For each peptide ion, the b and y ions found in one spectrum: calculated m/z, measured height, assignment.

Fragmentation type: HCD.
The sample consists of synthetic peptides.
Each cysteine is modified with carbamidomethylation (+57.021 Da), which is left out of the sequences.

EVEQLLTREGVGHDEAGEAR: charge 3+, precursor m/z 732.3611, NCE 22
175.12	6	y1
246.16	62	y2
358.16	11	b3
471.21	31	y9^2
549.25	30	y11^2
627.84	11	b11^2
632.30	14	y6
724.88	29	b13^2
742.35	37	y14^2
747.33	14	y7
782.39	23	b14^2
798.89	37	y15^2
846.91	11	b15^2
855.43	16	y16^2
882.43	11	b16^2
919.46	15	y17^2
941.41	24	y9
975.46	100	b18^2
983.98	30	y18^2

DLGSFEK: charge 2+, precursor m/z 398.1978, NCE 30
147.11	21	y1
229.12	13	b2
276.16	14	y2
286.14	1	b3
423.22	11	y3
510.26	8	y4
567.28	100	y5
680.36	2	y6

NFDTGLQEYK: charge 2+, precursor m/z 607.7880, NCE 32
147.11	10	y1
262.12	28	b2
310.18	23	y2
377.15	11	b3
419.72	1	y7^2
439.22	15	y3
478.19	2	b4
535.21	1	b5
567.28	17	y4
680.36	10	y5
737.38	39	y6
838.43	53	y7
953.46	100	y8
1100.53	7	y9

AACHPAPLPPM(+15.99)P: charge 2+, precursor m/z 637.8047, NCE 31
116.07	25	y1
263.11	4	y2
360.16	26	y3
409.70	4	b8^2
440.17	19	b4
457.21	61	y4
458.23	44	b9^2
506.76	17	b10^2
537.22	4	b5
580.27	11	b11^2
608.26	20	b6
705.31	5	b7
818.40	100	b8
835.44	3	y8
915.45	7	b9
1159.54	12	b11

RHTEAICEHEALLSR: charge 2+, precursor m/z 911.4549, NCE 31
175.12	49	y1
262.15	13	y2
524.26	30	b4
559.36	61	y5
567.76	21	b9^2
632.28	64	b10^2
667.80	100	b11^2
688.40	9	y6
708.38	13	b6
724.34	69	b12^2
764.87	15	y13^2
780.88	35	b13^2
824.40	29	b14^2
825.46	46	y7
833.40	52	y14^2
997.45	49	b8
1114.53	21	y9
1227.61	10	y10
1263.55	37	b10
1298.65	49	y11
1427.69	12	y12
1528.74	35	y13
1647.79	16	b14
1665.80	63	y14

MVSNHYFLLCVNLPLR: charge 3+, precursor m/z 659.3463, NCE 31
175.12	30	y1
288.20	8	y2
385.26	40	y3
436.24	9	y7^2
498.34	20	y4
569.25	7	b5
612.38	100	y5
711.45	66	y6
732.31	12	b6
871.48	58	y7
873.46	7	y14^2
879.38	24	b7
923.00	6	y15^2
984.57	8	y8
992.47	44	b8
1105.55	21	b9
1244.72	5	y10

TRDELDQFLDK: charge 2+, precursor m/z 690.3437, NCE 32
147.11	49	y1
258.16	7	b2
262.14	73	y2
365.67	13	b6^2
373.18	9	b3
375.22	27	y3
429.70	10	b7^2
502.23	14	b4
503.24	9	b8^2
522.29	17	y4
615.31	15	b5
639.82	2	y10^2
650.35	17	y5
730.34	100	b6
765.38	6	y6
858.40	88	b7
878.46	5	y7
1005.46	75	b8
1007.50	4	y8
1118.55	42	b9
1122.53	9	y9
1233.57	66	b10

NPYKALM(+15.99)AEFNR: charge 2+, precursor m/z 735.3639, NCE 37
175.12	60	y1
212.10	49	b2
289.16	15	y2
375.17	100	b3
436.23	55	y3
503.26	10	b4
548.28	30	y9^2
565.27	30	y4
574.30	30	b5
629.82	12	y10^2
636.31	79	y5
678.34	16	y11^2
687.38	7	b6
783.35	40	y6
896.43	54	y7
967.47	98	y8
1095.56	40	y9
1258.62	13	y10

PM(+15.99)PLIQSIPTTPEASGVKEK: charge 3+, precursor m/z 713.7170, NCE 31
147.11	4	y1
245.10	43	b2
276.16	4	y2
342.15	1	b3
359.71	2	y7^2
404.25	6	y3
455.23	24	b4
472.76	50	y9^2
503.32	1	y4
523.28	18	y10^2
560.34	5	y5
568.32	40	b5
573.80	2	y11^2
622.33	82	y12^2
647.37	11	y6
678.87	2	y13^2
696.37	24	b6
718.41	15	y7
783.41	44	b7
842.96	2	y16^2
847.45	10	y8
896.49	23	b8
944.50	93	y9
948.03	16	y18^2
1045.55	16	y10
1146.60	12	y11
1243.65	100	y12
1356.74	1	y13
1443.77	2	y14

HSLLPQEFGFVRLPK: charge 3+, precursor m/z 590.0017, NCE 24
147.11	12	y1
225.10	11	b2
244.17	7	y2
338.69	5	b6^2
403.21	9	b7^2
408.76	4	y7^2
451.27	17	b4
482.29	13	y8^2
505.26	9	b9^2
610.84	23	y10^2
659.37	42	y11^2
676.38	7	b6
706.38	17	b12^2
762.92	8	b13^2
772.45	12	y13^2
805.42	17	b7
815.97	16	y14^2
816.51	26	y7
952.49	100	b8
963.58	7	y8

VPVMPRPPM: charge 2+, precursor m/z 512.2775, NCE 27
150.06	2	y1
197.13	31	b2
296.20	11	b3
299.16	2	y5^2
344.16	3	y3
364.68	2	y6^2
427.24	6	b4
462.74	100	y8^2
500.26	1	y4
597.32	61	y5
680.39	1	b6
728.36	46	y6
827.43	39	y7
924.48	10	y8